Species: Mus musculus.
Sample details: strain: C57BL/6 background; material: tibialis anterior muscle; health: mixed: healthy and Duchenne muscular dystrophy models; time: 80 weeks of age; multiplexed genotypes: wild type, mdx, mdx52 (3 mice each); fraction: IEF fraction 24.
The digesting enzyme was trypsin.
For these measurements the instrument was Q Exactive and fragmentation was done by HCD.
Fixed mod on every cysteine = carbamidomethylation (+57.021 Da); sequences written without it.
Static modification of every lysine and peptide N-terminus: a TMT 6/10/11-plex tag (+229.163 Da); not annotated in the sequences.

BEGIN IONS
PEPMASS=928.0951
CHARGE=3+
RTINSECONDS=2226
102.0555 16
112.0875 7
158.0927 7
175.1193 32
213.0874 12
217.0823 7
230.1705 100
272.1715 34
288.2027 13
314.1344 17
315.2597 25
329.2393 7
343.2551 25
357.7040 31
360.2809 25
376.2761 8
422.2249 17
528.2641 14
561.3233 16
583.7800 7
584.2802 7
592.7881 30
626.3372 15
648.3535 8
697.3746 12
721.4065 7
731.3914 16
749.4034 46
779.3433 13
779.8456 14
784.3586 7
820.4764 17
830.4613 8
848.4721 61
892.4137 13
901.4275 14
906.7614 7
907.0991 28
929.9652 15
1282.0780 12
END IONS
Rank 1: IW(+31.99)STVPTDEEDEM(+15.99)EEATNRPR - very low, 35%; or IW(+31.99)STVP(+15.99)TDEEDEMEEATNRPR - very low, 5%
Too few site-determining ions to place the modification firmly.
Peak labels, taking the likeliest candidate:
230.17  cleaved tag
848.47  b5
749.40  b4
272.17  y2
175.12  y1
357.70  y6²⁺
315.26  a1
343.26  b1
820.48  a5
314.13  int(PTD)
422.22  y7²⁺
561.32  b2
102.06  imm E
731.39  b4-H2O
626.34  y5-NH3
697.37  y6-NH3
648.35  b3
830.46  b5-H2O
906.76  precursor-CH4SO³⁺
721.41  a4
217.08  int(TD)
158.09  y1-NH3
112.09  imm R-NH3